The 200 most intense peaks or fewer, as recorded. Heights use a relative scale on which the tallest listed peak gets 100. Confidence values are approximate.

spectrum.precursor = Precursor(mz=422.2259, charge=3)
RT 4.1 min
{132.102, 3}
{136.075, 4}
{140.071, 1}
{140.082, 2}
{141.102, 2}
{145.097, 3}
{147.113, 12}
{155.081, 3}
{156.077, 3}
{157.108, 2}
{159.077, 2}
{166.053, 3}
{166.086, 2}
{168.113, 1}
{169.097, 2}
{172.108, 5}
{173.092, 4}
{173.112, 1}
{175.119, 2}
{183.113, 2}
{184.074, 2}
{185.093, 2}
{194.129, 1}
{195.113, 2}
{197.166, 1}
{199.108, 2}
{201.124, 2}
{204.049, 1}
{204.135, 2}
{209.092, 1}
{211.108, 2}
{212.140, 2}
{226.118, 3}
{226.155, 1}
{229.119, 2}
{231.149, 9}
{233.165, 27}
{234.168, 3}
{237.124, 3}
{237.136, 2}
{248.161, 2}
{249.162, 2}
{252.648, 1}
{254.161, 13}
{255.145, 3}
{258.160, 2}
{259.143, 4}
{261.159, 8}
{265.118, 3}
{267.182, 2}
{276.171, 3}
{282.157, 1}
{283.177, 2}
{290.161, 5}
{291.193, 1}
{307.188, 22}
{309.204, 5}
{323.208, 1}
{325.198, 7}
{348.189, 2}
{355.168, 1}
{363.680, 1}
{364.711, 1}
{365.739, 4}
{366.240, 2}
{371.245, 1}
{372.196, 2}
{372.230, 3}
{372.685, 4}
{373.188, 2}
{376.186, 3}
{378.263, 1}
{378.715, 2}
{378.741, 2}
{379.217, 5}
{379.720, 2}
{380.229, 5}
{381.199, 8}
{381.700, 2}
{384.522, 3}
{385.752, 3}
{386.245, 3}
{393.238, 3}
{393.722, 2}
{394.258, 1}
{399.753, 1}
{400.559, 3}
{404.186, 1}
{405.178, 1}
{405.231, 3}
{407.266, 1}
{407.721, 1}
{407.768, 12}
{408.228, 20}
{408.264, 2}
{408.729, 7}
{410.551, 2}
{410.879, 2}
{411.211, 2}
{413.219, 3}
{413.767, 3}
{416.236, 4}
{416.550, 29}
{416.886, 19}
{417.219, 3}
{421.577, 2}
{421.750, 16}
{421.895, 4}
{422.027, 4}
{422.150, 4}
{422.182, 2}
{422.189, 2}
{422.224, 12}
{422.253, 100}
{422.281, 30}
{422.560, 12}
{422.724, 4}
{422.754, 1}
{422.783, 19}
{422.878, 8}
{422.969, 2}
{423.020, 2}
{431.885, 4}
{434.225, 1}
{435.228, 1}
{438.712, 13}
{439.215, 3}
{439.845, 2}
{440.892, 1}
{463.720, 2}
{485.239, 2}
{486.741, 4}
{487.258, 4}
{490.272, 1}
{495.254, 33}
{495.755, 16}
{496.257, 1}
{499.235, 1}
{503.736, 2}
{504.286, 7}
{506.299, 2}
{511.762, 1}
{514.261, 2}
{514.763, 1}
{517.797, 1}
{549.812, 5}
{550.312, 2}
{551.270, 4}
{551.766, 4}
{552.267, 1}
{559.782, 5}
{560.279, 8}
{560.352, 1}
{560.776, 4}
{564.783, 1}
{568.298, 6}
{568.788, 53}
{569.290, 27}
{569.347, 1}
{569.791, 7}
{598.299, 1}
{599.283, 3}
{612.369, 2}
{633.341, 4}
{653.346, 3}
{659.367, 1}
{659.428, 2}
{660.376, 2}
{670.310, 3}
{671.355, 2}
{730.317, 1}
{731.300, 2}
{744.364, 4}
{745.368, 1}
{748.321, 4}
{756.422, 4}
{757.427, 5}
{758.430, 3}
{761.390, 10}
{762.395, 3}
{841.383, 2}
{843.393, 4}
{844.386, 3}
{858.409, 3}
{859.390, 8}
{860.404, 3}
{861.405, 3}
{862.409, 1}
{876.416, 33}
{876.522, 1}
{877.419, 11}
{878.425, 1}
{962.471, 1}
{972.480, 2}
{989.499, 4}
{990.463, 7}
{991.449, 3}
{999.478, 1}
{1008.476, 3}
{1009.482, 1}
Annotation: 147.113 y1 | 261.159 y2 | 348.189 y3 | 876.416 y7 | 438.712 y7²⁺ | 989.499 y8 | 495.254 y8²⁺ | 568.788 y9²⁺ | 276.171 b2 | 504.286 b4 | 252.648 b4²⁺ | 761.390 b6 | 381.199 b6²⁺ | 559.782 b9²⁺ | 166.086 y3-NH3²⁺ | 858.409 y7-H2O | 859.390 y7-NH3 | 972.480 y8-NH3 | 486.741 y8-NH3²⁺ | 560.279 y9-NH3²⁺ | 258.160 b2-H2O | 259.143 b2-NH3 | 371.245 b3-H2O | 372.230 b3-NH3 | 487.258 b4-NH3 | 744.364 b6-NH3 | 372.685 b6-NH3²⁺ | 551.270 b9-NH3²⁺ | 416.550 precursor-NH3³⁺ | 422.224 precursor³⁺ | 201.124 internal-LD-CO | 229.119 internal-LD | 376.186 internal-FLD | 373.188 b6-NH3²⁺ 13C | 381.700 b6²⁺ 13C | 416.886 precursor-NH3³⁺ 13C | 417.219 precursor-NH3³⁺ 13C2 | 422.560 precursor³⁺ 13C | 439.215 y7²⁺ 13C | 495.755 y8²⁺ 13C | 496.257 y8²⁺ 13C2 | 560.776 y9-NH3²⁺ 13C | 569.290 y9²⁺ 13C | 569.791 y9²⁺ 13C2 | 745.368 b6-NH3 13C | 762.395 b6 13C | 877.419 y7 13C | 878.425 y7 13C2
Rank 1: KFLDQERSNK - almost certain
Molecular formula: C54H89N17O18 | Theoretical neutral mass: 1263.6571 Da | Error: -1.0 ppm | Cleavages seen: 8 of 9 | From protein: Nuclear speckle splicing regulatory protein 1 (NSRP1, Q9H0G5) | Taxon: Homo sapiens | Observed mass: 1263.656 Da | Order not fixed by the main ion series: Q5-E6
Looks chimeric with: KTYIPPKGETK, 3+, precursor 421.24. Ions: 248.161 y2 | 434.225 y4 | 506.299 b4 | 659.367 y6 | 756.422 y7

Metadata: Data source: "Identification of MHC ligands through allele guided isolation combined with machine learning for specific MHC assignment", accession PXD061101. In terms of species, the sample is from Homo sapiens. Conditions of this sample: strain: LP-1; material: cell line MHC class I immunopeptides; extract: 35% acetonitrile C18 elution. Which protease was used? None; the peptides were measured undigested. Mass spectrometer Q Exactive, fragmentation HCD.